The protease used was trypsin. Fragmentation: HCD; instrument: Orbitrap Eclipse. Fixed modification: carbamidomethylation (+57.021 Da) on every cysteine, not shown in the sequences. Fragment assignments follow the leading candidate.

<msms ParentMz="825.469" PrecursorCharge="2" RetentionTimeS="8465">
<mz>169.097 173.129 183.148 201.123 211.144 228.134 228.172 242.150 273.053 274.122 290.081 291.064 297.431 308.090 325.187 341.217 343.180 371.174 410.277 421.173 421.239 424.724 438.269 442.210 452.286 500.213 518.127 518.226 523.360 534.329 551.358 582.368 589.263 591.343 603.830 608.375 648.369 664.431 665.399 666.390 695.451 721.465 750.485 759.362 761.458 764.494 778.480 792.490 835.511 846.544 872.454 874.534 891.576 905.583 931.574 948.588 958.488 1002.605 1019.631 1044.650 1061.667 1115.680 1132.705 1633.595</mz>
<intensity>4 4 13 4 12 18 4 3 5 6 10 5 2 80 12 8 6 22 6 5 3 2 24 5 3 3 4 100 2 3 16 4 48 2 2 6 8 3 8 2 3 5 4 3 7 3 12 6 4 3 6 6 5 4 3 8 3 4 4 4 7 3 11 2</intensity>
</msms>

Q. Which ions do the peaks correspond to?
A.
| m/z | ion |
|---|---|
| 169.097 | AP internal |
| 183.148 | LP-28 internal |
| 211.144 | LP internal |
| 228.134 | b2 |
| 242.150 | GLA internal |
| 274.122 | LC internal |
| 290.081 | y2-18 |
| 308.090 | y2 |
| 325.187 | NLP internal |
| 341.217 | b3 |
| 371.174 | PLC internal |
| 410.277 | a4 |
| 421.173 | y3 |
| 421.239 | b4-17 |
| 438.269 | b4 |
| 442.210 | APLC internal |
| 500.213 | y4-18 |
| 518.226 | y4 |
| 523.360 | a5 |
| 534.329 | b5-17 |
| 551.358 | b5 |
| 589.263 | y5 |
| 608.375 | PINIIG internal |
| 648.369 | b6-17 |
| 665.399 | b6 |
| 750.485 | a7 |
| 759.362 | y7 |
| 761.458 | b7-17 |
| 778.480 | b7 |
| 872.454 | y8 |
| 874.534 | b8-17 |
| 891.576 | b8 |
| 948.588 | b9 |
| 1044.650 | b10-17 |
| 1061.667 | b10 |
| 1115.680 | b11-17 |
| 1132.705 | b11 |

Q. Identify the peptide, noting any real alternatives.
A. LNLPINIIGLAPLCE
Confidence: 98%

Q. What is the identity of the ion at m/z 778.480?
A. Ion b7 is the peak at m/z 778.480: the first 7 residues (LNLPINI), charge 1+.

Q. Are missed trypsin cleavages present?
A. Zero missed sites.